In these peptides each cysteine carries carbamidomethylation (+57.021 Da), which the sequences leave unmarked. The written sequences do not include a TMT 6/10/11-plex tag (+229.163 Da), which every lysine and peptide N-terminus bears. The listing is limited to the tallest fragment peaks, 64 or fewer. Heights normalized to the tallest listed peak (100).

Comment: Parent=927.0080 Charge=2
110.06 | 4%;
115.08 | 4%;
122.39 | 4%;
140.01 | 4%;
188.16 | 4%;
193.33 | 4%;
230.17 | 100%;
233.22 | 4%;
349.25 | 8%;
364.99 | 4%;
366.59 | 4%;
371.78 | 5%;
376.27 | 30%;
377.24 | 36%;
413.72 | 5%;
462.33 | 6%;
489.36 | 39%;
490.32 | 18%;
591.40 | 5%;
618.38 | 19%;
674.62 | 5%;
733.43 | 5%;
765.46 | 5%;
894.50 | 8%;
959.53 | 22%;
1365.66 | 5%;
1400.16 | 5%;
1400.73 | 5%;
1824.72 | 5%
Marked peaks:
| m/z | ion |
|---|---|
| 230.17 | whole tag |
| 349.25 | a1 |
| 376.27 | y1 |
| 377.24 | b1 |
| 462.33 | a2 |
| 489.36 | y2 |
| 490.32 | b2 |
| 618.38 | b3 |
| 733.43 | y4 |
| 765.46 | b4 |
| 894.50 | b5 |
| 959.53 | y6 |
Best candidate: FIQFEPEEDIK (confidence 99%)
Modified residues: only the fixed ones
Molecular formula: C81[13C]8H135N15[15N]2O25
Precursor mass error: -0.5 ppm
Explained intensity: 80%
Backbone bonds with an ion: 8 of 10
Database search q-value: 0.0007
Taxon: Homo sapiens
Residues whose order the peaks leave open: P6-E7, E8-D9

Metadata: In terms of species, the sample is from Homo sapiens. The study measures time-resolved protein secretion of the hepatocyte cell lines HepG2 and HepaRG after acute-phase stimulation with IL1b or IL6, using short serum-free collection windows over several days. It also tests ADAM and matrix metalloprotease inhibitors, such as TAPI-0, for their effect on cell surface shedding. Samples were multiplexed with TMT labels. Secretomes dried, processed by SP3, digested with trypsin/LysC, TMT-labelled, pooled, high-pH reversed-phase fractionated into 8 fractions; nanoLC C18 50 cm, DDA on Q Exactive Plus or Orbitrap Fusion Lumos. Experimental condition: material: secretome (cell culture supernatant). Proteins were subjected to digestion with trypsin.